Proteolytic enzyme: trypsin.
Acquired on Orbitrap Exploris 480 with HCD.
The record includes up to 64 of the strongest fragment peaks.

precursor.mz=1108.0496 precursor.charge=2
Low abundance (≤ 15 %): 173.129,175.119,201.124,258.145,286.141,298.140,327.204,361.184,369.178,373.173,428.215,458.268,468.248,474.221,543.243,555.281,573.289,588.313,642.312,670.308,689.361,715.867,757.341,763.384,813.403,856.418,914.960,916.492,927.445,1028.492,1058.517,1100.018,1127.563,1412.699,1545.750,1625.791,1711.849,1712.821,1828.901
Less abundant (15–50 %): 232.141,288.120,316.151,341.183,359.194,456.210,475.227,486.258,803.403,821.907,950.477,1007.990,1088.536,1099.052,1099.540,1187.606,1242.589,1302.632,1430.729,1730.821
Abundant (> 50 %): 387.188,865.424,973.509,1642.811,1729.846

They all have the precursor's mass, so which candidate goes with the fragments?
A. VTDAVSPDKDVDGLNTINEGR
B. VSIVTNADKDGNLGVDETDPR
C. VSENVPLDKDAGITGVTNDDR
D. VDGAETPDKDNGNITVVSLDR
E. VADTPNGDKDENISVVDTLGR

Select A (VTDAVSPDKDVDGLNTINEGR). Matches among the b and y ions: 33 for A, 4 for B, 4 for C, 5 for D and 7 for E.

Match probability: 99%
Annotation:
mz,ion
173.129,a2+
175.119,y1+
201.124,b2+
232.141,y2+
258.145,AVS internal
286.141,DAV internal
288.120,TDA internal
298.140,b3-H2O+
316.151,b3+
341.183,PDK internal
359.194,a4+
361.184,y3+
369.178,b4-H2O+
373.173,DAVS internal
387.188,b4+
428.215,SPDK internal
456.210,PDKD internal
468.248,b5-H2O+
475.227,y4+
486.258,b5+
555.281,b6-H2O+
573.289,b6+
588.313,y5+
670.308,PDKDVD internal
689.361,y6+
715.867,y13++
803.403,y7+
821.907,y15++
856.418,y16-H2O++
865.424,y16++
914.960,y17++
916.492,y8+
950.477,y18++
973.509,y9+
1007.990,y19++
1028.492,b10+
1058.517,y20++
1088.536,y10+
1099.052,p-H2O++
1099.540,p-NH3++
1127.563,b11+
1187.606,y11+
1242.589,b12+
1302.632,y12+
1412.699,b14+
1430.729,y13+
1545.750,y14+
1625.791,y15-NH3+
1642.811,y15+
1712.821,y16-NH3+
1729.846,y16+
1828.901,y17+